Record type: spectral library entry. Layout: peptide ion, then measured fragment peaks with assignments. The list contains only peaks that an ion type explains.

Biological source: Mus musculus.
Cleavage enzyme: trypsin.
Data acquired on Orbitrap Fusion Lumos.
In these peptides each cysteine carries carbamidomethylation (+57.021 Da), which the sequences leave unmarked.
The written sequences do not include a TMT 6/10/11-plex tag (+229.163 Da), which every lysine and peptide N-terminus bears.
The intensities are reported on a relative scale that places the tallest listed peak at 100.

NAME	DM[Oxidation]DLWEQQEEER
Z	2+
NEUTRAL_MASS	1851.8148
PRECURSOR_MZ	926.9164
        mz  abundance      label
   158.092         21     y1-NH3
   159.092         21      imm W
   175.119         54         y1
   230.170         42 cleaved tag
   287.134          7     y2-NH3
   304.162         46         y2
   317.203         50         a1
   345.197         46         b1
   428.233          8   b2-CH4SO
   433.205         18         y3
   543.262        100   b3-CH4SO
   562.246          8         y4
   607.260         21         b3
   656.346         55   b4-CH4SO
   673.279          8     y5-NH3
   720.345         12         b4
   800.355          5     y6-H2O
   801.343          9     y6-NH3
   818.364         22         y6
   842.424         29   b5-CH4SO
   894.915         67  p-CH4SO++
   906.424          6         b5
   947.406         12         y7
   971.466         34   b6-CH4SO
  1099.525         10   b7-CH4SO
  1116.465          5     y8-NH3
  1133.485         22         y8
  1246.570         46         y9
  1361.594         10        y10
  1444.633         24  y11-CH4SO
Estimated confidence: 99%

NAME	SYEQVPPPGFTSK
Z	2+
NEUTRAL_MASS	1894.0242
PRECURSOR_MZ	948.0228
        mz  abundance      label
   136.076          7      imm Y
   155.082          4     int PG
   167.118          3  int PP-CO
   195.113          7     int PP
   230.171         72 cleaved tag
   289.208         10         a1
   302.151          3    int PGF
   317.203         25         b1
   376.277         17         y1
   399.204          4   int PPGF
   433.254          4       y6++
   452.271         10         a2
   463.309         18         y2
   480.267         18         b2
   481.780         13       y7++
   564.357         16         y3
   581.314         21         a3
   609.309         70         b3
   709.373         43         a4
   711.425          5         y4
   719.358          3     b4-H2O
   737.368        100         b4
   768.447         12         y5
   808.441         19         a5
   836.437         19         b5
   847.489          4     y6-H2O
   865.499         46         y6
   944.540          6     y7-H2O
   962.552         59         y7
  1059.605         38         y8
Estimated confidence: 99%

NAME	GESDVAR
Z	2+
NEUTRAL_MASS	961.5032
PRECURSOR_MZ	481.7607
        mz  abundance      label
   157.109          4     y1-H2O
   158.093         29     y1-NH3
   171.113          3     int VA
   175.119        100         y1
   229.130          8     y2-NH3
   230.171         56 cleaved tag
   246.157          3         y2
   287.192          3         b1
   345.225         32         y3
   388.240          5         a2
   416.236          6         b2
   460.252          3         y4
   472.755          4    p-H2O++
   473.248          5    p-NH3++
   485.257          3     b3-H2O
   503.268          5         b3
   547.284          6         y5
   618.294         66         b4
   689.368          3         a5
   717.363          9         b5
   788.402          4         b6
Estimated confidence: 98%

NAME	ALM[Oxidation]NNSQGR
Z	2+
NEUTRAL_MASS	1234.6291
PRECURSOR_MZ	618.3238
        mz  abundance      label
   158.093          8     y1-NH3
   175.119         20         y1
   215.114          3     y2-NH3
   230.171         32 cleaved tag
   232.141          4         y2
   273.213         15         a1
   301.208         23         b1
   360.199          2         y3
   386.297         11         a2
   414.292         12         b2
   430.205          2     y4-NH3
   447.232          3         y4
   497.329          5   b3-CH4SO
   544.249          3     y5-NH3
   561.327          3         b3
   586.324        100  p-CH4SO++
   611.372         11   b4-CH4SO
   658.291          4     y6-NH3
   675.318          9         y6
   725.415          8   b5-CH4SO
   758.356         12   y7-CH4SO
   812.447          6   b6-CH4SO
   871.438         11   y8-CH4SO
   940.509          3   b7-CH4SO
Estimated confidence: 99%

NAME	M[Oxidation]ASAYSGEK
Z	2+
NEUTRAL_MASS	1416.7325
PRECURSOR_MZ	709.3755
        mz  abundance      label
   230.170        100 cleaved tag
   376.276         47         y1
   377.206          4         b1
   384.246         12   b2-CH4SO
   471.277         11   b3-CH4SO
   487.307          4     y2-H2O
   542.315         22   b4-CH4SO
   562.340         15         y3
   649.373         25         y4
   677.375         97  p-CH4SO++
   705.378         20   b5-CH4SO
   792.410         10   b6-CH4SO
   812.434         11         y5
   883.473         17         y6
   970.504         16         y7
   978.473         14   b8-CH4SO
  1041.542         19         y8
Estimated confidence: 99%